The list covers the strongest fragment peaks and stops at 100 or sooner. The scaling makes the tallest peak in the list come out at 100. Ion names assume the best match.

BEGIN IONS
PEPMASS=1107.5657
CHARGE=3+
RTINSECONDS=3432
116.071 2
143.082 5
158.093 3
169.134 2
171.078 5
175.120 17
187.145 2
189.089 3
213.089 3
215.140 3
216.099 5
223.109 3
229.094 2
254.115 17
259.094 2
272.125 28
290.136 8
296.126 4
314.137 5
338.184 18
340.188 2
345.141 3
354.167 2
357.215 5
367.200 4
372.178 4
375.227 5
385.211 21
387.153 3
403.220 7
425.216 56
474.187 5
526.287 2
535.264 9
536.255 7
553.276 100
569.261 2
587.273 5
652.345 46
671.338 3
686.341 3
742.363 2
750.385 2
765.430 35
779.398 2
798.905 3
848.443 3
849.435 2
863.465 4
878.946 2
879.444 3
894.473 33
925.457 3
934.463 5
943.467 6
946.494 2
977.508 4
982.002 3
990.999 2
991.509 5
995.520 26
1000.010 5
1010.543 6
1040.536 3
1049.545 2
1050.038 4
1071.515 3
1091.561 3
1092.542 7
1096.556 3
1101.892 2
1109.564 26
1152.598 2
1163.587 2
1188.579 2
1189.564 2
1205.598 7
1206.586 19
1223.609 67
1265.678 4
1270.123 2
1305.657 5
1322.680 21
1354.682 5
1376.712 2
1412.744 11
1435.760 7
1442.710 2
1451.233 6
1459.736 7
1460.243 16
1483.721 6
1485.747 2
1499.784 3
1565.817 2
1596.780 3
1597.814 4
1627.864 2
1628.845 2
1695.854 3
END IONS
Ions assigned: 175.120 is y1 +R | 338.184 is y2 +Y | 425.216 is y3 +S | 553.276 is y4 +Q | 652.345 is y5 +V | 765.430 is y6 +L | 894.473 is y7 +E | 995.520 is y8 +T | 1109.564 is y9 +N | 1223.609 is y10 +N | 1322.680 is y11 +V | 1435.760 is y12 +L | 1459.736 is y25²⁺ | 189.089 is b2 +TS | 290.136 is b3 +T | 403.220 is b4 +L | 1152.598 is b11 | 1265.678 is b12 +L | 1412.744 is b13 +F | 1499.784 is b14 +S | 878.946 is b16²⁺ +QE | 943.467 is b17²⁺ +E | 1000.010 is b18²⁺ +L | 1049.545 is b19²⁺ +V | 1163.587 is b21²⁺ +NN | 158.093 is y1-NH3 | 535.264 is y4-H2O | 977.508 is y8-H2O | 1091.561 is y9-H2O | 1092.542 is y9-NH3 | 1205.598 is y10-H2O | 1206.586 is y10-NH3 | 1305.657 is y11-NH3 | 1188.579 is y20-NH3²⁺ | 1451.233 is y25-NH3²⁺ | 171.078 is b2-H2O | 272.125 is b3-H2O | 385.211 is b4-H2O | 934.463 is b17-H2O²⁺ | 990.999 is b18-H2O²⁺ | 1040.536 is b19-H2O²⁺ | 1270.123 is b23-NH3²⁺ | 375.227 is a4 | 1101.892 is precursor-NH3³⁺ | 187.145 is int. TL-CO | 213.089 is int. PD | 215.140 is int. TL | 216.099 is int. SQ | 229.094 is int. NN | 259.094 is int. EE | 296.126 is int. PDT-H2O | 314.137 is int. PDT | 345.141 is int. SQE | 354.167 is int. EEL-H2O | 372.178 is int. EEL | 387.153 is int. QEE | 474.187 is int. SQEE | 526.287 is int. PDTVL | 879.444 is b16²⁺ isotope | 1050.038 is b19²⁺ isotope | 1460.243 is y25²⁺ isotope
Candidate: TSTLPDTVLSHLFSQEELVNNTELVQSYR [very strong]
Modified residues: none | Monoisotopic mass: 3319.6572 Da | Protein: Protein NDRG4 (NDRG4, Q9ULP0) | Protein positions: 158-186

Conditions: Organism of origin: Homo sapiens. Fragmentation by HCD.